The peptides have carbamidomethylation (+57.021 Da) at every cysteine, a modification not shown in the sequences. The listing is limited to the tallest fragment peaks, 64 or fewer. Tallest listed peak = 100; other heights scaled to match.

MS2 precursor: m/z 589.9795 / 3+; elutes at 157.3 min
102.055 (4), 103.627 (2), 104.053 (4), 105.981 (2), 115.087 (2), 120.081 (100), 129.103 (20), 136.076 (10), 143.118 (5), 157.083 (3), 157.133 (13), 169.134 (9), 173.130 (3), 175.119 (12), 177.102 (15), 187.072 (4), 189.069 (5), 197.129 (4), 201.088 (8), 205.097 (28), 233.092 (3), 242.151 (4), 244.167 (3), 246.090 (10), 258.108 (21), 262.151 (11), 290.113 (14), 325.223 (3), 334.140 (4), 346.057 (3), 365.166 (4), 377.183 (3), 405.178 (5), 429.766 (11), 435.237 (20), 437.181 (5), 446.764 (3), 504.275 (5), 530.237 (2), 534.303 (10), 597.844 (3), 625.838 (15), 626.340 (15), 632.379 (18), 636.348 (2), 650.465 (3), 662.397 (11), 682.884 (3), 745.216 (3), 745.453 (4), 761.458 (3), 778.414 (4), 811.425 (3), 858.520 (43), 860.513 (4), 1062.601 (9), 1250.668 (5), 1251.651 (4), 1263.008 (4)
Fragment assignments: immonium E 102.06, immonium M 104.05, immonium F 120.08, immonium Y 136.08, internal PV-CO 169.13, y1+ 175.12, a2+ 177.10, internal GE 187.07, internal GM 189.07, internal PV 197.13, internal EA 201.09, b2+ 205.10, internal AIG 242.15, internal GMG 246.09, internal GEA 258.11, internal PVK 325.22, b3+ 334.14, a4+ 377.18, b4+ 405.18, y7++ 429.77, y3+ 435.24, y4+ 534.30, y11++ 625.84, y11++ 13C 626.34, y5+ 662.40, y6+ 761.46, y7+ 858.52, y9+ 1062.60, y11+ 1250.67
First choice: FGEAIGMGFPVKVPYR, almost certain
PTMs: none | Calculated mass: 1766.9178 Da | Intensity explained: 71% | Protein: General transcription factor II-I (GTF2I, P78347) | Residues: 880-895 | Precursor neutral mass: 1766.917 Da

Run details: The material is from Homo sapiens. Sample details: material: peripheral blood mononuclear cells; treatment: inflammatory stimulation plus dexamethasone; extract: nuclear proteins; method: Q Exactive LC-MS/MS. Protein digestion was performed with trypsin. Fragmentation by HCD.